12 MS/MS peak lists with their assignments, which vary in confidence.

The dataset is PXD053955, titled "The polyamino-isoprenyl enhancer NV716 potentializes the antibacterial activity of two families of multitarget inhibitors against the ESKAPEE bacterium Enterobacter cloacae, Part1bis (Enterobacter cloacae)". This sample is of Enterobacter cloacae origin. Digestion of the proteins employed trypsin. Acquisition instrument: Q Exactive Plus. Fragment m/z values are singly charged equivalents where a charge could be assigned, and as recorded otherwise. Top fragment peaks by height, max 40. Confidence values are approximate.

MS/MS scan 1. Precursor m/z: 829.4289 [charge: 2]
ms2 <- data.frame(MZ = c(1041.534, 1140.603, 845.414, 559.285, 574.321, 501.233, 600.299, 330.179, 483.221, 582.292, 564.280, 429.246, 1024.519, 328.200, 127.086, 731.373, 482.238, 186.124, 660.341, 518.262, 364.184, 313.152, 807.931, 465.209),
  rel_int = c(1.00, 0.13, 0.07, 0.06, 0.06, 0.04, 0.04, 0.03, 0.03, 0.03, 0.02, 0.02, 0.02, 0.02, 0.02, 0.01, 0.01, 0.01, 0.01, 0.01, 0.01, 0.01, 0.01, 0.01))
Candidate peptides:
#1 TSTGK(+43.01)VPVNATPESAR, 30%
#2 (+43.01)-TSTGKVPVNATPESAR, 5%
Fragment assignments for the leading candidate: int(GK(+43.01)V) (328.20); int(TGK(+43.01)) (330.18); int(TGK(+43.01)V) (429.25); b5-NH3 (501.23); b5 (518.26); y5 (559.29); b6-NH3 (600.30); y7 (731.37); y8 (845.41); y10-NH3 (1024.52); y10 (1041.53); y11 (1140.60)

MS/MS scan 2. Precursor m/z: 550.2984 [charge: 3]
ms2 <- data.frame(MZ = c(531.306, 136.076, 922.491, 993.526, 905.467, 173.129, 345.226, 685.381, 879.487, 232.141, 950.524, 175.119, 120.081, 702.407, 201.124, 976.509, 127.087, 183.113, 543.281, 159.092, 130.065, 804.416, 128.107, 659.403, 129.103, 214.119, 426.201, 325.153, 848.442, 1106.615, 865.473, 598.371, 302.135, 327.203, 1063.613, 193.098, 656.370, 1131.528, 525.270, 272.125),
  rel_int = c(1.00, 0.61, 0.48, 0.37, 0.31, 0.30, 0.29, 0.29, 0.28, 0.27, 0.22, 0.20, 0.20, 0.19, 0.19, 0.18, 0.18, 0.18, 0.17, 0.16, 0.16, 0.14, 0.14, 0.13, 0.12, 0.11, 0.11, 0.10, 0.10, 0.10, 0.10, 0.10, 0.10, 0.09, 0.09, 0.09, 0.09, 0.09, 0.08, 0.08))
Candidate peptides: no reliable match

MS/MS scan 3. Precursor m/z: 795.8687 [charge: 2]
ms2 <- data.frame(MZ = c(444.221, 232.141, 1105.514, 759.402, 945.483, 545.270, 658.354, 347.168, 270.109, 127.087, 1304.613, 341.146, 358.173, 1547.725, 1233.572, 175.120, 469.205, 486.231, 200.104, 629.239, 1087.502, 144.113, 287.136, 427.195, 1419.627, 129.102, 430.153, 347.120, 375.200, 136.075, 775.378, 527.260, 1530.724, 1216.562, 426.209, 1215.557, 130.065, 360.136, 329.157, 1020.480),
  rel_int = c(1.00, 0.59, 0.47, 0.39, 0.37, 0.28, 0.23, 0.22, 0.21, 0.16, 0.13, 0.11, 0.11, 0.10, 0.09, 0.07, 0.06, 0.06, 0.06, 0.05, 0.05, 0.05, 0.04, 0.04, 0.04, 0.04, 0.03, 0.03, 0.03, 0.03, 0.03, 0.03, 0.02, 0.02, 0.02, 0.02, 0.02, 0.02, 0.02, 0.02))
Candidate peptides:
#1 (+43.01)-KDAQC(+57.02)WTLTPDGR, 55%
#2 K(+43.01)DAQC(+57.02)WTLTPDGR, 35%
Fragment assignments for the leading candidate: a1 (144.11); y1 (175.12); int(AQ) (200.10); y2 (232.14); b2-NH3 (270.11); b2 (287.14); y3-H2O (329.16); b3-NH3 (341.15); int(C(+57.02)W) (347.12); y3 (347.17); b3 (358.17); int(AQC(+57.02)) (360.14); y4-H2O (426.21); y4-NH3 (427.20); y4 (444.22); b4-NH3 (469.21); b4 (486.23); y5-H2O (527.26); y5 (545.27); b5-NH3 (629.24); y6 (658.35); y7 (759.40); y8 (945.48); y9-H2O (1087.50); y9 (1105.51); y10-H2O (1215.56); y10-H2O M+1 (1216.56); y10 (1233.57); y11 (1304.61); y12 (1419.63)

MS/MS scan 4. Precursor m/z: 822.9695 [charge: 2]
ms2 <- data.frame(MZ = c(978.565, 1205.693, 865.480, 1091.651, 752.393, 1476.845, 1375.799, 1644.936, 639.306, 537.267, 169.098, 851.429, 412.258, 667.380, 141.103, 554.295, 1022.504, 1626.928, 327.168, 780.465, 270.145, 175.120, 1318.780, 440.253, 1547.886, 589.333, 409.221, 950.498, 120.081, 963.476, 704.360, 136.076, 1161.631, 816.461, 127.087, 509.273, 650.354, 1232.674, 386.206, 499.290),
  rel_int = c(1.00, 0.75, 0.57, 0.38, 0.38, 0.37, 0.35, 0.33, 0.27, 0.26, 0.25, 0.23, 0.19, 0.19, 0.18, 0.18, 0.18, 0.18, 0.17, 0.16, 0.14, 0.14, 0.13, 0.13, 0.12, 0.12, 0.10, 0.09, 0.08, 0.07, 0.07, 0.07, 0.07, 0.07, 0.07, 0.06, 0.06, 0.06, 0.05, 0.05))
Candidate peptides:
#1 PATGLNILLITEYAR, 99%
Formula: C75H125N19O22 | Theoretical neutral mass: 1643.9247 Da | Precursor error: -0.1 ppm | Intensity explained: 83% | Residues the ladder does not order: T11-E12, Y13-A14
Fragment assignments: Imm-Y (136.08); a2 (141.10); b2 (169.10); y1 (175.12); b3 (270.15); b4 (327.17); int(TGLN) (386.21); y3 (409.22); a5 (412.26); b5 (440.25); b6-NH3 (537.27); b6 (554.30); y5 (639.31); b7-NH3 (650.35); b7 (667.38); y6 (752.39); b8 (780.47); y7 (865.48); y8 (978.57); y9 (1091.65); y10 (1205.69); y11 (1318.78); y12 (1375.80); y13 (1476.85); y14 (1547.89); precursor (1644.94)

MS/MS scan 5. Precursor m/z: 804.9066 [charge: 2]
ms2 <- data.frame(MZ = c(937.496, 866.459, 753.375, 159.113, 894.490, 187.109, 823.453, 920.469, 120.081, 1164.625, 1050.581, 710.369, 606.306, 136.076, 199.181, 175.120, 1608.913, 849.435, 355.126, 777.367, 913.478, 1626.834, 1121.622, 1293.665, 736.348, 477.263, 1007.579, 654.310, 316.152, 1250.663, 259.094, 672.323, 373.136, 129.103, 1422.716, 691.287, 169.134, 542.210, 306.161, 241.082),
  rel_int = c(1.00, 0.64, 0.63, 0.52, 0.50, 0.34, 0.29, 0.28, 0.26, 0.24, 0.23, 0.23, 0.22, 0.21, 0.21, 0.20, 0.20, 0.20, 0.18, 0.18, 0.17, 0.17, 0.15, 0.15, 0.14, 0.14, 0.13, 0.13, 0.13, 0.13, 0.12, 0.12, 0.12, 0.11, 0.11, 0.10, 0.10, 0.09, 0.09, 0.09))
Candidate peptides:
#1 SVEENLALFEK(+43.01)MR, 90%
Formula: C69H113N19O23S | Theoretical neutral mass: 1607.7977 Da | Precursor error: +0.6 ppm | Intensity explained: 69% | Residues the ladder does not order: S1-V2
Fragment assignments: Imm-F (120.08); a2 (159.11); y1 (175.12); b2 (187.11); int(EE-H2O) (241.08); int(EE) (259.09); y2 (306.16); b3 (316.15); int(EEN-H2O) (355.13); int(EEN) (373.14); y3 (477.26); b5-NH3 (542.21); y4 (606.31); b6-H2O (654.31); b6 (672.32); y5-NH3 (736.35); y5 (753.38); y6-NH3 (849.44); y6 (866.46); y7-NH3 (920.47); y7 (937.50); y8 (1050.58); y9 (1164.63); y10 (1293.67); y11 (1422.72)

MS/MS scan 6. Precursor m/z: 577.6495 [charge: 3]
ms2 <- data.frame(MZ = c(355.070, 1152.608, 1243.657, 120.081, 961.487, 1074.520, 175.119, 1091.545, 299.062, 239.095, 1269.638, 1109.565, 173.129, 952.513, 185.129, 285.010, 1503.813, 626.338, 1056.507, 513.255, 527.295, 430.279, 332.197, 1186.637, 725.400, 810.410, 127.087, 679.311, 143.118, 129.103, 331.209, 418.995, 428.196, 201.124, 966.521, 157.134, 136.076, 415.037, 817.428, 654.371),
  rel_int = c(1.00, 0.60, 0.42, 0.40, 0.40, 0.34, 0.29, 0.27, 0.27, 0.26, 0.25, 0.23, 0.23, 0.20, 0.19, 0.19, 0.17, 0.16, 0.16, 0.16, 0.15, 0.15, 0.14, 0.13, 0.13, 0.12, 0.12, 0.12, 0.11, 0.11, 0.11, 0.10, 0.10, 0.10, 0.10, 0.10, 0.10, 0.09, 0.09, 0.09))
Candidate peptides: unassigned

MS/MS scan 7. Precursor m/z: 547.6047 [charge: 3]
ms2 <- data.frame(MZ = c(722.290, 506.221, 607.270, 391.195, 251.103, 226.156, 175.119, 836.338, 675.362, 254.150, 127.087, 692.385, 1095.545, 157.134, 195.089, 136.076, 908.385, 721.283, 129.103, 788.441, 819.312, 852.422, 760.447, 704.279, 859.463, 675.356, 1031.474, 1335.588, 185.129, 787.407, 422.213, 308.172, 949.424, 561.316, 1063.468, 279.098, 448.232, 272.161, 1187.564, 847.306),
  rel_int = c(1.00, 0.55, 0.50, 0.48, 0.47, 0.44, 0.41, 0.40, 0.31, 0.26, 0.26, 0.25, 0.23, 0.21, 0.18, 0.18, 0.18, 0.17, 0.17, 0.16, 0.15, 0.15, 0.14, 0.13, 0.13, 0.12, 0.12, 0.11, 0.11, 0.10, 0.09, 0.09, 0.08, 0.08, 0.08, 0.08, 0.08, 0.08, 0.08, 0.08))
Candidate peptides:
#1 K(+43.01)VGHLNLNDTDTDR, 70%
#2 (+43.01)-KVGHLNLNDTDTDR, 15%
Fragment assignments for the leading candidate: b2-H2O²⁺ (127.09); y1 (175.12); int(GH) (195.09); b2-NH3 (254.15); int(GHL) (308.17); y3 (391.20); int(GHLN) (422.21); b4-NH3 (448.23); y4 (506.22); b5-NH3 (561.32); y5 (607.27); b6-NH3 (675.36); b6 (692.39); y6 (722.29); b7-NH3 (788.44); y7-NH3 (819.31); y7 (836.34); y8 (949.42); y9 (1063.47)

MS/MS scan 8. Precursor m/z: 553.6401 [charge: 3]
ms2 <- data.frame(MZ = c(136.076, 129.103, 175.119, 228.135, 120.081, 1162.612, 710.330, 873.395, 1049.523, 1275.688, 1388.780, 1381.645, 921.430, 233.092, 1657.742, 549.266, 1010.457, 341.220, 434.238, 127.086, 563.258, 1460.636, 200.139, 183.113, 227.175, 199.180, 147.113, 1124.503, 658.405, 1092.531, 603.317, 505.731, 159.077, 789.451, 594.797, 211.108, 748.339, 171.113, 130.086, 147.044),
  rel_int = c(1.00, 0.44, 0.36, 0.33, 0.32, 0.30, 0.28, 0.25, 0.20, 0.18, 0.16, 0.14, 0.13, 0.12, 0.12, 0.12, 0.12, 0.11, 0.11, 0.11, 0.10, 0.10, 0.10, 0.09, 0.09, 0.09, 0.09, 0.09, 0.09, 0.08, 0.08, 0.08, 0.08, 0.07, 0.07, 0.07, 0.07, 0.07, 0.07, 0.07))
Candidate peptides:
#1 INLILK(+43.01)DEKDTSAR, 85%
Formula: C70H123N21O25 | Theoretical neutral mass: 1657.8999 Da | Precursor error: -0.9 ppm | Intensity explained: 24% | Residues the ladder does not order: I1-N2, D7-K9, T11-A13
Fragment assignments: y1 (175.12); a2 (200.14); b2-NH3 (211.11); b2 (228.14); b3 (341.22); y4 (434.24); y5 (549.27); y10-NH3²⁺ (594.80); y10²⁺ (603.32); y8 (921.43); y9 (1092.53)

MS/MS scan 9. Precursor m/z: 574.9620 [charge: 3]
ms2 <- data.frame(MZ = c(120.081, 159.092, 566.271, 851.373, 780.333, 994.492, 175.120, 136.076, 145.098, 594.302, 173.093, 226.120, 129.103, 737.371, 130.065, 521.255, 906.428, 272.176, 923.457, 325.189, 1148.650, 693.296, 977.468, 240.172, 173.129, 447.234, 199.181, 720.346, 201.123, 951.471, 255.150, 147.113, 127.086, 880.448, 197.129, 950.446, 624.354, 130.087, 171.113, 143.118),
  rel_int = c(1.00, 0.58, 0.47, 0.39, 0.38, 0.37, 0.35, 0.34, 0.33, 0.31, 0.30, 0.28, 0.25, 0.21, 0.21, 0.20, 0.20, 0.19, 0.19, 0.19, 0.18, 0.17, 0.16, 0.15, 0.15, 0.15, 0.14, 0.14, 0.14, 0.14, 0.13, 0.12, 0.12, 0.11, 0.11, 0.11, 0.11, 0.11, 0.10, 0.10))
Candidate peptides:
#1 WLPQVFVASGDC(+57.02)SVR at M+2, 90%
Formula: C77H117N21O22S | Theoretical neutral mass: 1719.8403 Da | Intensity explained: 39% | Residues the ladder does not order: W1-V5, G10-D11, C12-V14
Fragment assignments: Imm-F (120.08); Imm-W (159.09); y1 (175.12); a2 (272.18); int(PQV) (325.19); y4 (521.26); b5 (624.35); y6 (693.30); y7 (780.33); y8 (851.37); y9 (950.45)

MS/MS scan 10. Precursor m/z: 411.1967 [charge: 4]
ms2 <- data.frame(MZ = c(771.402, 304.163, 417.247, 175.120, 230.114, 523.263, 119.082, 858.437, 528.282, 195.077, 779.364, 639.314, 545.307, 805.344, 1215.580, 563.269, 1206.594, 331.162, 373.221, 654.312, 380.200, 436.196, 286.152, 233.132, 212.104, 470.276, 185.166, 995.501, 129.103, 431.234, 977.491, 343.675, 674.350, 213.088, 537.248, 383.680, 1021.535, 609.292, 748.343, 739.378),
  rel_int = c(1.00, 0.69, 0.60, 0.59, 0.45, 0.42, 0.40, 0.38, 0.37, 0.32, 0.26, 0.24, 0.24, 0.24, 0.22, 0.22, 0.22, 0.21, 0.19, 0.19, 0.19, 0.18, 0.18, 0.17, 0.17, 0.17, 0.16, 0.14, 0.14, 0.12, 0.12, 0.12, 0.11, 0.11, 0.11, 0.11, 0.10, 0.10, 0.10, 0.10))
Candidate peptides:
#1 TQMSAAH(+57.02)SPEQIER, 35%
#2 TQM(+57.02)SAAHSPEQIER, 25%
Fragment assignments for the leading candidate: y1 (175.12); b2-H2O (212.10); b2-NH3 (213.09); b2 (230.11); y2-H2O (286.15); y2 (304.16); y3 (417.25); b8²⁺ (436.20); y4-NH3 (528.28); y4 (545.31); y5 (674.35); y6 (771.40); y7 (858.44)

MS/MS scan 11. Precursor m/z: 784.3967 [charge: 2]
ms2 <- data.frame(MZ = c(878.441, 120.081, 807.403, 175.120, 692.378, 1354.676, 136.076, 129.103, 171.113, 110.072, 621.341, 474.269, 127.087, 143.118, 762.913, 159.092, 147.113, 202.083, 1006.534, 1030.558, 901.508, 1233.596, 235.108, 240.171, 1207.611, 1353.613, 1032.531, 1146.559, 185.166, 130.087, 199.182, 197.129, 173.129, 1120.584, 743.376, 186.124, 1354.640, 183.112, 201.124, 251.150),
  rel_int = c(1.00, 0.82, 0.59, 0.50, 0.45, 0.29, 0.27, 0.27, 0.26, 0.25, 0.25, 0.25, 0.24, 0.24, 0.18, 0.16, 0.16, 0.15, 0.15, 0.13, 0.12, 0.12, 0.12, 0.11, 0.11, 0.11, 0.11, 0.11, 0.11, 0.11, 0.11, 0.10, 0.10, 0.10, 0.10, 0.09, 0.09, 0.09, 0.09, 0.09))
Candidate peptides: unidentified

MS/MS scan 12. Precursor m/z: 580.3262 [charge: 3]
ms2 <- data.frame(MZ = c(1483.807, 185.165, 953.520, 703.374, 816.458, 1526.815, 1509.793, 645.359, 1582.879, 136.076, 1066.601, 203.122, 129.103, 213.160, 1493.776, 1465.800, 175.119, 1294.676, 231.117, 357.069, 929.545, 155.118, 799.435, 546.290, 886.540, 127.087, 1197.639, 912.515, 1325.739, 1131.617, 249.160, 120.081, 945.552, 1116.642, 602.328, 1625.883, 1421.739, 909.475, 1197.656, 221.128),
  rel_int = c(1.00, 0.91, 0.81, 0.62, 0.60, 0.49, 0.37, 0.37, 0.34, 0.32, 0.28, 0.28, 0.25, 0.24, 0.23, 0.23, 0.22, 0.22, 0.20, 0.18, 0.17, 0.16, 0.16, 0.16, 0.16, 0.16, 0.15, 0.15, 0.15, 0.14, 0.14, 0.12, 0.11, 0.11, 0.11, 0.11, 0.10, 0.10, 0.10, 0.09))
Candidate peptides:
#1 IVGTK(+43.01)MLHLTVEQAR, 70%
Fragment assignments: y1 (175.12); a2 (185.17); b2 (213.16); y5 (602.33); y6 (703.37); y7-NH3 (799.44); y7 (816.46); y8 (953.52); y9 (1066.60); y10 (1197.64); y13-NH3 (1509.79); y13 (1526.82); y14 (1625.88)